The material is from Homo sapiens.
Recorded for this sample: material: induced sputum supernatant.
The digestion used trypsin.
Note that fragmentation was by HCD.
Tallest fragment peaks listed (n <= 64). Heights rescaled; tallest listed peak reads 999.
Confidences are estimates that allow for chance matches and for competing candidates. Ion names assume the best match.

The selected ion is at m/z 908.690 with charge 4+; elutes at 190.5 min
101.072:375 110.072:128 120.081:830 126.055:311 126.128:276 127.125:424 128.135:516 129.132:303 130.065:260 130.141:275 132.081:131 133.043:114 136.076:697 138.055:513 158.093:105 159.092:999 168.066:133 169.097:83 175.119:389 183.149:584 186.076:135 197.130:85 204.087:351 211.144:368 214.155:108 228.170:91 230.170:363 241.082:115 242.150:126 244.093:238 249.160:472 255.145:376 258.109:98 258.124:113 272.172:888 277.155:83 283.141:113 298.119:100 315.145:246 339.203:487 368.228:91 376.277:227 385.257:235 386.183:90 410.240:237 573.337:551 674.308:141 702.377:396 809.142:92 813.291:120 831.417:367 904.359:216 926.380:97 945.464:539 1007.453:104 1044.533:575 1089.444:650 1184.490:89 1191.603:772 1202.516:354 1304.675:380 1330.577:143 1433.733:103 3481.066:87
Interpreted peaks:
m/z 175.12: y1
m/z 272.17: y2
m/z 385.26: y3
m/z 573.34: y5
m/z 702.38: y6
m/z 831.42: y7
m/z 945.46: y8
m/z 1044.53: y9
m/z 1191.60: y10
m/z 1304.68: y11
m/z 277.16: b2
m/z 904.36: b8
m/z 1089.44: b10
m/z 1202.52: b11
m/z 1330.58: b12
m/z 158.09: y1-NH3
m/z 255.15: y2-NH3
m/z 368.23: y3-NH3
m/z 249.16: a2
m/z 183.15: int. PI-CO
m/z 211.14: int. PI
m/z 214.16: int. QL-CO
m/z 242.15: int. QL
m/z 244.09: int. NE
m/z 258.11: int. QE
m/z 258.12: int. AW
m/z 315.15: int. WQ
m/z 339.20: int. PIQ
m/z 386.18: int. QAW
m/z 410.24: int. PIQA
m/z 101.07: Q immonium
m/z 110.07: H immonium
m/z 120.08: F immonium
m/z 133.04: C(cam) immonium
m/z 136.08: Y immonium
m/z 159.09: W immonium
ID: YLC[Carbamidomethyl]GAHSDGQLQEGSPIQAWQLFVNEESTIPR via the M+1 peak, probability 85%
Modified residues: carbamidomethylation on C3 | Chemical formula: C159H240N44O52S | Intensity explained: 70% | Cleavages seen: 15 of 31 | Organism: Homo sapiens | Observed mass: 3630.731 Da (M+1 peak) | Order taken from the database: Y1-L2, C3-D8, G9-Q10, E13-Q21, S28-T29